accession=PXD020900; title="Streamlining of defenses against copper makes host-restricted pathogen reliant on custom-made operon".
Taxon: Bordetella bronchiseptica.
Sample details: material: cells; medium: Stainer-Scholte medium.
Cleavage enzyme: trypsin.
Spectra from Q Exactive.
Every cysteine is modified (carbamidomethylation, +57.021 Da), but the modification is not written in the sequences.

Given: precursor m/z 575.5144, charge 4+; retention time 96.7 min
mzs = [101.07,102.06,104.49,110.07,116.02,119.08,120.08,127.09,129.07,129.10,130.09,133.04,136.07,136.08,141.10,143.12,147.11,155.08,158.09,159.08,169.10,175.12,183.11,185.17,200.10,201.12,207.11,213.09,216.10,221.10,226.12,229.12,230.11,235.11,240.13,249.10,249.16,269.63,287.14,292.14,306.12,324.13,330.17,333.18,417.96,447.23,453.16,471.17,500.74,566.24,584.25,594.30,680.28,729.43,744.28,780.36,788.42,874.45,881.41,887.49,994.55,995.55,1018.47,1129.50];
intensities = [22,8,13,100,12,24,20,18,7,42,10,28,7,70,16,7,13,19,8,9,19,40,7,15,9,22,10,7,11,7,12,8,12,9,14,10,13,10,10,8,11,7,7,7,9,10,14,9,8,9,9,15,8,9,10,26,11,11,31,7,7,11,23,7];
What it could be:
1) EGHM(ox)LCLGPAAQHTGEFNSAR - 0.99
Mass error: +0.7 ppm | Protein: Glycoside hydrolase, family 31 (L490_3987, A0ABR4RAW1) | Protein's organism: Bordetella bronchiseptica | Measured neutral mass: 2298.028 Da | Order not fixed by the main ion series: E1-H3, L7-Q12, G15-E16, S19-A20
Assigned peaks: 110.07 imm H; 175.12 y1; 881.41 y8; 133.04 imm C(cam); 780.36 y7; 1018.47 y9; 101.07 imm Q; 120.08 imm F; 594.30 y5; 453.16 b4-H2O; 240.13 internal PAA; 226.12 internal GPA; 306.12 b3-H2O; 447.23 y4; 744.28 b6; 566.24 b5-H2O; 471.17 b4; 159.08 a2; 584.25 b5; 102.06 a1; 158.09 y1-NH3; 680.28 b6-CH4SO; 500.74 y9-H2O^2; 324.13 b3; 1129.50 y10-NH3; 333.18 y3